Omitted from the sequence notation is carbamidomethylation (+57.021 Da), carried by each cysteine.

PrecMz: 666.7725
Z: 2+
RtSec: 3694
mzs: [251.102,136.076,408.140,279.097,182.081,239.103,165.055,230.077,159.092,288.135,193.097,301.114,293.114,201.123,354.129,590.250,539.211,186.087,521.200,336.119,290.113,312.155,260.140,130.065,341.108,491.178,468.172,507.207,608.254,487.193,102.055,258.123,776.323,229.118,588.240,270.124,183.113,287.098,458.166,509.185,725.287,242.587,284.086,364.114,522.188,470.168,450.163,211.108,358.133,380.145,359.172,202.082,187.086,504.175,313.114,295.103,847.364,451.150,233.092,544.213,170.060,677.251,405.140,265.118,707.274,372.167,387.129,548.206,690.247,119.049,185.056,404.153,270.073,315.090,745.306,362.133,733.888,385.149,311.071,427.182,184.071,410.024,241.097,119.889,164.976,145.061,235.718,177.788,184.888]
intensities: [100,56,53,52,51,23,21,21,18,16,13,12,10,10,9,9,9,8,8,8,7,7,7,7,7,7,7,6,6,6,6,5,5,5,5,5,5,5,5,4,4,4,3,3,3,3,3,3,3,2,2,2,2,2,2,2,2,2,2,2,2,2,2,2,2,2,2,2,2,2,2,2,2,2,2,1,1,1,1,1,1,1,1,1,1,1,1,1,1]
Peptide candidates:
* DYEVTWANDGY - 99%
Elemental formula: C60H77N13O22
Monoisotopic mass: 1331.5306 Da
Explained intensity: 80%
Cleavages seen: 9 of 10
Protein's organism: Homo sapiens
Measured neutral mass: 1331.530 Da
Matched peaks: {"102.06": "imm(E)", "136.08": "imm(Y)", "159.09": "imm(W)", "182.08": "y1", "183.11": "VT-18 internal", "186.09": "AN internal", "201.12": "VT internal", "202.08": "ND-28 internal", "211.11": "EV-18 internal", "229.12": "EV internal", "230.08": "ND internal", "239.10": "y2", "251.10": "a2", "258.12": "WA internal", "260.14": "TW-28 internal", "265.12": "YE-28 internal", "270.12": "TW-18 internal", "279.10": "b2", "287.10": "NDG internal", "288.14": "TW internal", "293.11": "YE internal", "301.11": "AND internal", "336.12": "y3-18", "354.13": "y3", "358.13": "ANDG internal", "359.17": "TWA internal", "372.17": "WAN internal", "380.15": "a3", "408.14": "b3", "450.16": "y4-18", "451.15": "y4-17", "468.17": "y4", "487.19": "WAND internal", "507.21": "b4", "521.20": "y5-18", "522.19": "y5-17", "539.21": "y5", "590.25": "b5-18", "608.25": "b5", "707.27": "y6-18", "725.29": "y6", "776.32": "b6-18", "847.36": "b7-18"}

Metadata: The sample derives from Homo sapiens. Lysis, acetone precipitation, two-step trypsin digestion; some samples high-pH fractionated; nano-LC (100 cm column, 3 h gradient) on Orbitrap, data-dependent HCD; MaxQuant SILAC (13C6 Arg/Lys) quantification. The sample: strain: HCA2-hTert; material: primary fibroblasts; genotype: ATG7 knockout; treatment: heavy SILAC labeling (13C6 Arg, 13C6 Lys); time: 6 days of labeling; medium: SILAC MEM with 15% dialyzed FBS; setting: confluent quiescent culture. The method of fragmentation was HCD.